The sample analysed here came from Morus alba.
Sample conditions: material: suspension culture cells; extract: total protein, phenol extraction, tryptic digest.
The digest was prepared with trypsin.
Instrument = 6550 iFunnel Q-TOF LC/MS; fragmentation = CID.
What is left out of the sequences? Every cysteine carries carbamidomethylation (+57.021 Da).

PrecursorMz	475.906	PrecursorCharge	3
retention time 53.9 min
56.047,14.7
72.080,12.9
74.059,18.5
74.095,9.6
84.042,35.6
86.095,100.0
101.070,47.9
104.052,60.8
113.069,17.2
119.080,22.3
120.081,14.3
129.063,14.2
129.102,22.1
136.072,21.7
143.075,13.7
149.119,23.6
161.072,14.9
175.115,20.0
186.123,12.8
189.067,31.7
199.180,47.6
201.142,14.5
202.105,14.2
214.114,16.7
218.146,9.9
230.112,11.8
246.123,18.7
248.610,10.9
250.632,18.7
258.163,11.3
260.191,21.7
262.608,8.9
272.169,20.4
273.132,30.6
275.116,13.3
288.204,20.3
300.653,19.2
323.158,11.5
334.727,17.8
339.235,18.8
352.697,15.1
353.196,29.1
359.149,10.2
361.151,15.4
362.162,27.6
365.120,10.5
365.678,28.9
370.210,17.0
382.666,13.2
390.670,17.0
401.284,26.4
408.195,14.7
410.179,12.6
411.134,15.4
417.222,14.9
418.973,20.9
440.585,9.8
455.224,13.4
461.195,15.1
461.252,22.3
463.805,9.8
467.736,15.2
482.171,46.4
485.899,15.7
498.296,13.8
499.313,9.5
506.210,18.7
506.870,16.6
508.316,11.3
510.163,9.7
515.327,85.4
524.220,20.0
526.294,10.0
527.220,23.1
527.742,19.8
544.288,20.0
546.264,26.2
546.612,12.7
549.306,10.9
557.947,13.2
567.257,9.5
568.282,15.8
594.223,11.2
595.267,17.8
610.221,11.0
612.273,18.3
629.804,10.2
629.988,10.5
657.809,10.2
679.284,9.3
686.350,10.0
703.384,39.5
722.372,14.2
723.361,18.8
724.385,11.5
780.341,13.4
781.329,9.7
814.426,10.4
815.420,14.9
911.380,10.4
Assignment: ICSYAQGMNLLR (confidence 0.50); else ICSYAQGMNLIR (confidence 0.50)
Fragment matches, assuming the first:
- 86.095: immonium L/I
- 515.327: y4
- 104.052: immonium M
- 101.070: immonium Q
- 482.171: CSYA internal
- 703.384: y6
- 401.284: y3
- 288.204: y2
- 524.220: b4
- 506.210: b4-H2O
- 246.123: a2
- 568.282: y10-NH3++
- 411.134: CSY internal
- 361.151: b3
- 498.296: y4-NH3
- 780.341: b7
- 911.380: b8
- 814.426: y7-NH3